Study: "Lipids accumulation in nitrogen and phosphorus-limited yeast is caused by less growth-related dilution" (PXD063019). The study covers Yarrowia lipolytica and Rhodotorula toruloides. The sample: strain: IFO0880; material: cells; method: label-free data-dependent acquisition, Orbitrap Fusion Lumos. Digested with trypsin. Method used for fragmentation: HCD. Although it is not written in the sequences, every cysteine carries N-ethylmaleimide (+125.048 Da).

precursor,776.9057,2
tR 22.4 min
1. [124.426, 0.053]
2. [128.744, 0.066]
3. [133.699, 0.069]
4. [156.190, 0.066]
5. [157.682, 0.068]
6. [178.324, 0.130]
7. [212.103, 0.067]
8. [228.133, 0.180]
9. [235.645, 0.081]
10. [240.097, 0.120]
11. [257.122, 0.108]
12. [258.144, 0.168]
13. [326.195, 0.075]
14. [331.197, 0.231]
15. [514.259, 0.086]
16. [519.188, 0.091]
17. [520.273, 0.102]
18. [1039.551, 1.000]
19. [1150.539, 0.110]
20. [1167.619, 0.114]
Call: SAVQQPAQQAAAAPSK
Chance of being right: 90%
Modifications: none | Theoretical neutral mass: 1551.8005 Da | Observed mass: 1551.797 Da | Order not shown by the fragments: S1-V3, P6-A13, P14-K16
Fragment annotation: y3 (331.197); y11 (1039.551); y11++ (520.273); y12 (1167.619); b3 (258.144); b5 (514.259); int. VQ (228.133); int. QQ (257.122)